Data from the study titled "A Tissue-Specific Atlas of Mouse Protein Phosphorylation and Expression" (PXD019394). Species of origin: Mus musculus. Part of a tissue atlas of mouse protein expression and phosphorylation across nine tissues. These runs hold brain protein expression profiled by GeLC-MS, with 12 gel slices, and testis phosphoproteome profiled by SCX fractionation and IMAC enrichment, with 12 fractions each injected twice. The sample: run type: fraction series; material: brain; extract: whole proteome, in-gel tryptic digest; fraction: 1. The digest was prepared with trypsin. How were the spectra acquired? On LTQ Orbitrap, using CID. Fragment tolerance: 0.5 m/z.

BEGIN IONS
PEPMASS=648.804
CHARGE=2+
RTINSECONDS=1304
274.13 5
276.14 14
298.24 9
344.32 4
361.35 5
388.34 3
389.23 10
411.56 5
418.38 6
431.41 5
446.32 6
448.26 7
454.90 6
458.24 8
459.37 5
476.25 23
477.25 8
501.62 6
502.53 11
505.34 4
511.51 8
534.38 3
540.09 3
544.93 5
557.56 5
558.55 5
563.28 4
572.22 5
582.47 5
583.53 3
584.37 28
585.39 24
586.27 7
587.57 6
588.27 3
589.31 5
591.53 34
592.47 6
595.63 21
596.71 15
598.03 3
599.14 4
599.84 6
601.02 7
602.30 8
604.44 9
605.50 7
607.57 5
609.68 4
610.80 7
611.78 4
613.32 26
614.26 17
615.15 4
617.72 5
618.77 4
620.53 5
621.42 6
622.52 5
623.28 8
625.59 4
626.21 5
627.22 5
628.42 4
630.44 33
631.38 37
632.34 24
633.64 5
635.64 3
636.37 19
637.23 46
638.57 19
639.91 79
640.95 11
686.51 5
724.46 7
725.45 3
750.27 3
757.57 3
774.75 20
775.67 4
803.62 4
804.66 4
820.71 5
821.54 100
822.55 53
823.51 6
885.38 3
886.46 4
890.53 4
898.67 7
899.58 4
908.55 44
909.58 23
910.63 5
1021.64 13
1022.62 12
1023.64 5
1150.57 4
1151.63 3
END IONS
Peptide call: DC[+57.0215]LSPSPQHGAK
Certainty: very high
Could also be: none found
Molecular formula: C53H85N17O19S
Backbone bonds with an ion: 8 of 11
From protein: Lysosomal-trafficking regulator (Lyst, P97412)
Residues the ladder does not order: P7-Q8, H9-A11
Annotated peaks: 821.54 y8 | 639.91 precursor-H2O++ | 822.55 y8 iso1 | 637.23 y6 | 908.55 y9 | 591.53 y11++ | 909.58 y9 iso1 | 476.25 b4 | 276.14 b2 | 1021.64 y10 | 502.53 y10-H2O++ | 389.23 b3 | 477.25 b4 iso1 | 458.24 b4-H2O | 448.26 a4 | 724.46 y7 | 890.53 y9-H2O | 1150.57 b11 | 885.38 b8 | 725.45 y7 iso1 | 1151.63 b11 iso1